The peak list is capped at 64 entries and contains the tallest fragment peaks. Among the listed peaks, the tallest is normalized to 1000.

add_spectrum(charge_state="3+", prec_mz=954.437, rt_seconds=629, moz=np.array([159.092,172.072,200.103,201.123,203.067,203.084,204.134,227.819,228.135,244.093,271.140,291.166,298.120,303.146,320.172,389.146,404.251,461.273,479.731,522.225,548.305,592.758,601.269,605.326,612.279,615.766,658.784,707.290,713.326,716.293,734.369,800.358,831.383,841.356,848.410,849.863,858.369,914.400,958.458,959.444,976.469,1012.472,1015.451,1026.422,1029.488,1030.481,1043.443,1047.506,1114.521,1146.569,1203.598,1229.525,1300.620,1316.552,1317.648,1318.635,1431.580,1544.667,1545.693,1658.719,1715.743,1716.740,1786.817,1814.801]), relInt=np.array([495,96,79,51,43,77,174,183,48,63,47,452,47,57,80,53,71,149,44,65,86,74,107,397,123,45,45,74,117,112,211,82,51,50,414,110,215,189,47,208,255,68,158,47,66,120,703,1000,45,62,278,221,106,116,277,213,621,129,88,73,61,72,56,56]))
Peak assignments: [(204.134, "y2 +GK"), (291.166, "y3 +S"), (404.251, "y4 +I"), (461.273, "y5 +G"), (548.305, "y6 +S"), (605.326, "y7 +G"), (734.369, "y8 +E"), (848.410, "y9 +N"), (976.469, "y10 +Q"), (1047.506, "y11 +A"), (1146.569, "y12 +V"), (1203.598, "y13 +G"), (1317.648, "y14 +N"), (320.172, "b2 +YR"), (612.279, "b4 +YE"), (713.326, "b5 +T"), (800.358, "b6 +S"), (914.400, "b7 +N"), (1043.443, "b8 +E"), (522.225, "b8(2+)"), (1229.525, "b9 +W"), (1316.552, "b10 +S"), (658.784, "b10(2+)"), (1431.580, "b11 +D"), (716.293, "b11(2+)"), (1544.667, "b12 +I"), (1658.719, "b13 +N"), (1715.743, "b14 +G"), (858.369, "b14(2+)"), (1814.801, "b15 +V"), (831.383, "y9-NH3"), (958.458, "y10-H2O"), (959.444, "y10-NH3"), (479.731, "y10-H2O(2+)"), (1029.488, "y11-H2O"), (1030.481, "y11-NH3"), (1300.620, "y14-NH3"), (303.146, "b2-NH3"), (1026.422, "b8-NH3"), (707.290, "b11-H2O(2+)"), (849.863, "b14-NH3(2+)"), (1015.451, "a8"), (172.072, "int(NG)"), (200.103, "int(AQ)"), (201.123, "int(IS)"), (203.067, "int(SD)"), (228.135, "int(IN)"), (244.093, "int(NE)"), (271.140, "int(NGV)"), (389.146, "int(WSD)"), (159.092, "imm(W)"), (1716.740, "b14 isotope")]
Match: YRYETSNEWSDINGVAQNEGSGISGK
Probability: 99%
Could also be: none
Modified residues: none
Chemical formula: C121H181N35O46
Cleavages seen: 22 of 25
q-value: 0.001

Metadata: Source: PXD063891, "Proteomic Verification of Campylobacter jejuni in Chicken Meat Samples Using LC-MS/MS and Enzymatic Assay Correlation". This one is from Campylobacter jejuni. Colonies lysed in urea or SDS loading buffer with heat, short SDS-PAGE stacking into one band, in-gel trypsin digestion, desalting; nanoLC C18 20-min gradient, Orbitrap Exploris 240 positive mode DDA. Sample details: material: bacterial colonies isolated from retail chicken meat; medium: selective agar, microaerobic, 37 °C; extract: whole-cell lysate, in-gel trypsin digest. Protease: trypsin. Mass spectrometer used: Orbitrap Exploris 240.